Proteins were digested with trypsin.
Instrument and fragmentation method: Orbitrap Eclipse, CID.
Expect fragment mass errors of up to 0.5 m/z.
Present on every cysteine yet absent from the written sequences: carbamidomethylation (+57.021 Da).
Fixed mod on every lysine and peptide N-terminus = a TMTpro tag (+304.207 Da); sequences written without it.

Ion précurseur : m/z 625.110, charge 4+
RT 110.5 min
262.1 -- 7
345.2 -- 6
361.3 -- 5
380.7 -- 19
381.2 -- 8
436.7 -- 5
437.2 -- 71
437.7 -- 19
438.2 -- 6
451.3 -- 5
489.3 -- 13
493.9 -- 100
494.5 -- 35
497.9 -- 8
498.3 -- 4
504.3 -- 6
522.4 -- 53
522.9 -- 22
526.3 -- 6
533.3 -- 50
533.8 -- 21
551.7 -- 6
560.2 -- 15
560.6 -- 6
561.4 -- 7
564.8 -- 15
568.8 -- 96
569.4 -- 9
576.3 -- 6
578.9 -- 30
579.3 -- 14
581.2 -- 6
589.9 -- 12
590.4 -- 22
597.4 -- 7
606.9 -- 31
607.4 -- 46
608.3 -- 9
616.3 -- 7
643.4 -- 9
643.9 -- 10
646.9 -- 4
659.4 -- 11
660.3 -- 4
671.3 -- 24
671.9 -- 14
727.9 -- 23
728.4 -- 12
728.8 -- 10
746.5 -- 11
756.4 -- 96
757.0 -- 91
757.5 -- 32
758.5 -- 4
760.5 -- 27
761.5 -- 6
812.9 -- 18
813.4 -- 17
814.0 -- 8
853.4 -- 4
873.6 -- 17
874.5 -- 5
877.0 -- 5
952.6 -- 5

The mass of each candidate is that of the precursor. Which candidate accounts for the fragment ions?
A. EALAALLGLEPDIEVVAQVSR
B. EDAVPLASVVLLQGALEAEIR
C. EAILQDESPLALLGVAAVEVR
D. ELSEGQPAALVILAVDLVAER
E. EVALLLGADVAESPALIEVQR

A; EALAALLGLEPDIEVVAQVSR. Count the b and y ions that match: 13 for A, 2 for B, 1 for C, 1 for D and 4 for E.

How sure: high
Peak labels:
ion	m/z
y2	262.1
y3	361.3
y4	489.3
y5	560.2
y6	659.4
y11^2+	606.9
y13^2+	727.9
y14^2+	756.4
y15^2+	812.9
b5	760.5
b6	873.6
b10^2+	643.4
a3	590.4
y12^2+ or b4-H2O	671.3
y6 13C	660.3
b5 13C	761.5
b6 13C	874.5